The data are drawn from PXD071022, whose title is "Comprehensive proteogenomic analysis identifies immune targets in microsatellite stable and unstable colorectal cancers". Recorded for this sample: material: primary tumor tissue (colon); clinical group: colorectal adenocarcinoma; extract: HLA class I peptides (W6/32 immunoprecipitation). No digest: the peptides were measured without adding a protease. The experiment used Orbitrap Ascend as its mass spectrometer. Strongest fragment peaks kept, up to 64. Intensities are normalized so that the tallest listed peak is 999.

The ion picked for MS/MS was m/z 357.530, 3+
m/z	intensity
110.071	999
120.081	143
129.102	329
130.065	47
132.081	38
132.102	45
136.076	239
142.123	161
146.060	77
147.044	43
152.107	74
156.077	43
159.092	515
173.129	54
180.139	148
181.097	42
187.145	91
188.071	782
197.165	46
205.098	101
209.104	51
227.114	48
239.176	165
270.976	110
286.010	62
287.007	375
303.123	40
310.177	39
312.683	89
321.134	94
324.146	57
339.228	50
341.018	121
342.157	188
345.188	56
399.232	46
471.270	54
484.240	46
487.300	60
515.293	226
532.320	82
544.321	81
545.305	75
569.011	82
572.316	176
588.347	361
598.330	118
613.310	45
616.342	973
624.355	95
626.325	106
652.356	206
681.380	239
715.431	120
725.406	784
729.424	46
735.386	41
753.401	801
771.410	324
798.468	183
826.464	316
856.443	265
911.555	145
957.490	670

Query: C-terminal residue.
W, that is, tryptophan.

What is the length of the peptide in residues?
It contains 9 residues.

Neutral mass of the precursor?
The m/z less the proton mass (1.00728), all multiplied by 3, is 1069.568 Da.

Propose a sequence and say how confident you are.
LTSRVTAHW (0.99)

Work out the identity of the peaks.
[(110.071, "H immonium"), (957.490, "y8"), (159.092, "W immonium"), (856.443, "y7"), (342.157, "y2"), (205.098, "y1"), (187.145, "a2"), (324.146, "y2-H2O"), (345.188, "int. TSR"), (729.424, "b7"), (613.310, "y5")]

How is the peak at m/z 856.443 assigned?
The peak at m/z 856.443 comes from y7, that is, the last 7 residues (SRVTAHW), charge 1+.

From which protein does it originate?
Leucine-rich repeat and WD repeat-containing protein 1 (LRWD1, Q9UFC0), residues 141 to 149.

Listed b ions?
b7.

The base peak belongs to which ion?
m/z 110.071 represents H immonium, namely the immonium ion of histidine.